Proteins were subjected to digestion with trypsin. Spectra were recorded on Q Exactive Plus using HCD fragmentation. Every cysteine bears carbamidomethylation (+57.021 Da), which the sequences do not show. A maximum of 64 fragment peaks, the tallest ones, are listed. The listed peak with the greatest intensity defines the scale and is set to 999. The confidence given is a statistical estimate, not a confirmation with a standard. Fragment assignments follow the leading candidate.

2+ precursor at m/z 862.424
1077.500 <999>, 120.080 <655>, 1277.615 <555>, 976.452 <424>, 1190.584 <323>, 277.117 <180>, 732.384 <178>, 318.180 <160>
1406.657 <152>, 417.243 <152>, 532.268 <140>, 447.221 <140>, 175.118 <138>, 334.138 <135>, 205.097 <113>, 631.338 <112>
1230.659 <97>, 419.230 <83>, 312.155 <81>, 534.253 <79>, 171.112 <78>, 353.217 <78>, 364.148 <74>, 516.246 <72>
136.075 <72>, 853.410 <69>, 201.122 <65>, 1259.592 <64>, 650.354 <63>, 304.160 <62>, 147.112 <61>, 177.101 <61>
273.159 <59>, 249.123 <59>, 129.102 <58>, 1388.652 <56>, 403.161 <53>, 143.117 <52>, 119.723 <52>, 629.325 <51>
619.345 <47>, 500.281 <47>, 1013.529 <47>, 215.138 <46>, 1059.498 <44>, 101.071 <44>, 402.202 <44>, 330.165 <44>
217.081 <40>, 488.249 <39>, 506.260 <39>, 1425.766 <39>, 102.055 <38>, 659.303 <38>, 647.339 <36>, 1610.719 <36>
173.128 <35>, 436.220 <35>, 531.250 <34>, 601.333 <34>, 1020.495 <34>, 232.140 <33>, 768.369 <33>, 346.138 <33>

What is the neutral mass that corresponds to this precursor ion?
The m/z less the proton mass (1.00728), all multiplied by 2, is 1722.833 Da.

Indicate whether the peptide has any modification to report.
No reportable modification.

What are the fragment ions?
1077.50 [y9], 120.08 [immonium F], 1277.62 [y11], 976.45 [y8], 1190.58 [y10], 277.12 [int FE], 732.38 [y6], 318.18 [b3], 1406.66 [y12], 417.24 [y3], 532.27 [y4], 447.22 [b4], 175.12 [y1], 334.14 [int GFE], 205.10 [int GF], 631.34 [y5], 312.16 [int ESL-H2O], 534.25 [b5], 171.11 [b2], 364.15 [int FES], 516.25 [b5-H2O], 853.41 [precursor-H2O++], 201.12 [int SL], 304.16 [y2], 177.10 [int GF-CO], 249.12 [int FE-CO], 1388.65 [y12-H2O], 143.12 [a2], 629.33 [b6-H2O], 619.35 [a6], 215.14 [int LT], 1059.50 [y9-H2O], 330.17 [int ESL], 217.08 [int ES], 506.26 [a5], 102.06 [immonium E], 647.34 [b6], 173.13 [int SL-CO], 346.14 [int FES-H2O]

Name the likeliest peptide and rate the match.
LGFESLTDETVDLER, 99%

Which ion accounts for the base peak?
That peak, m/z 1077.500, is y9: the last 9 residues (TDETVDLER), charge 1+.

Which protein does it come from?
Plasma membrane ATPase (AXG93_3856s1110, A0A176VXJ0), residues 9 to 23.

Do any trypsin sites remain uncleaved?
None present.